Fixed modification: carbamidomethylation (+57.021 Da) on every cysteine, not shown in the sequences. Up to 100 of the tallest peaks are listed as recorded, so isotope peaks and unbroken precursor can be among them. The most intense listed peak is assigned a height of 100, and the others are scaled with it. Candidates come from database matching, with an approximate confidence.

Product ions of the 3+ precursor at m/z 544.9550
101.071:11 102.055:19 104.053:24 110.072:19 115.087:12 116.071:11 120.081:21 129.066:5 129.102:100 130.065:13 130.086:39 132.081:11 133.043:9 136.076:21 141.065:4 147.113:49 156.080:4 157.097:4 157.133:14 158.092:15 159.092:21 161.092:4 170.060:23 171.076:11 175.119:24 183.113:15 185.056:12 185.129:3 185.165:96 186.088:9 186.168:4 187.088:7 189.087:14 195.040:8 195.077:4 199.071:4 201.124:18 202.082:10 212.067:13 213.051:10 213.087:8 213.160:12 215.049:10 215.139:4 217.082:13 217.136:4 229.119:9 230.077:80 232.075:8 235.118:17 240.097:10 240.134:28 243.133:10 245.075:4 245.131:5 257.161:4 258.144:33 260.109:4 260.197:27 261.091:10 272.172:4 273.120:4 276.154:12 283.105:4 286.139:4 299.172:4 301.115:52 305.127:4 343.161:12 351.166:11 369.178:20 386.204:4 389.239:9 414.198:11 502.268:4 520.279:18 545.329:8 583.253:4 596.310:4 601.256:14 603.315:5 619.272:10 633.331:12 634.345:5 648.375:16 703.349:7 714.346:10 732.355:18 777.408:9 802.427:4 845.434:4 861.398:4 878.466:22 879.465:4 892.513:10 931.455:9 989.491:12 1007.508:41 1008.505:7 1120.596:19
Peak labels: 147.113 y1 +K; 276.154 y2 +E; 389.239 y3 +I; 520.279 y4 +M; 648.375 y5 +K; 878.466 y7 +TE; 1007.508 y8 +E; 1120.596 y9 +I; 213.160 b2 +VL; 129.102 y1-H2O; 130.086 y1-NH3; 258.144 y2-H2O; 502.268 y4-H2O; 989.491 y8-H2O; 185.165 a2; 299.172 int. NAI; 301.115 int. DNA; 343.161 int. LDN; 414.198 int. LDNA; 102.055 E immonium; 104.053 M immonium; 186.168 a2+i; 879.465 y7+i; 1008.505 y8+i
What it could be:
1. VLDNAIETEKMIEK: 0.99
Modified residues: none | Elemental formula: C70H121N17O25S | Theoretical neutral mass: 1631.8440 Da | Matched intensity: 43% | Source protein: Spectrin beta chain, non-erythrocytic 1 (SPTBN1, Q01082) | Observed mass: 1631.843 Da | Order not shown by the fragments: V1-L2, D3-A5, T8-E9

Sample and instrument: Sample organism: Homo sapiens. Proteome profiling of primary human dermal fibroblasts and endothelial cells stimulated with interleukin 1-beta, fractionated into secreted, cytoplasmic and nuclear proteins, to define cell type-specific inflammatory signatures. This dataset holds the nuclear protein fraction of stimulated fibroblasts only. Enzyme: trypsin. MS2 fragmentation method: HCD.